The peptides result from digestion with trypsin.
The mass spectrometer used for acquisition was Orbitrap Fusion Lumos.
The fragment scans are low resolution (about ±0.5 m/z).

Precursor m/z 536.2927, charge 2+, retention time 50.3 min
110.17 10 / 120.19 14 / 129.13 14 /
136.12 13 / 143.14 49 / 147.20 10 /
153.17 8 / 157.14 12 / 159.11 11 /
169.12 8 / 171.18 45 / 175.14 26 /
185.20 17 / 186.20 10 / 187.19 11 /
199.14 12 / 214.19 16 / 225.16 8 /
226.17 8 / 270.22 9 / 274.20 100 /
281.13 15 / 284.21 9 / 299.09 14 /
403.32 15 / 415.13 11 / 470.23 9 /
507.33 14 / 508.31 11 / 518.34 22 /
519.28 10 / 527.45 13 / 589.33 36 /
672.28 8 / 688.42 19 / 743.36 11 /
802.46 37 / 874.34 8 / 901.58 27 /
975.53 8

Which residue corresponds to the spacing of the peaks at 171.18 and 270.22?
gap=99.04; residue=valine (V); residue mass=99.07

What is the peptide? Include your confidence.
AVVNVADLDR, probability 0.99

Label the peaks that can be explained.
y1 +R = 175.14, y3 +LD = 403.32, y4 +D = 518.34, y5 +A = 589.33, y6 +V = 688.42, y7 +N = 802.46, y8 +V = 901.58, b2 +AV = 171.18, b3 +V = 270.22, y1-H2O = 157.14, b2-H2O = 153.17, a2 = 143.14, precursor-H2O 2+ = 527.45, y4 isotope = 519.28

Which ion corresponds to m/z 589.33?
The ion y5 gives the peak at m/z 589.33; it corresponds to the last 5 residues (ADLDR), charge 1+.

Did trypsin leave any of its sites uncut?
No site was missed.

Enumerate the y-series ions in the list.
y1, y3, y4, y5, y6, y7 and y8.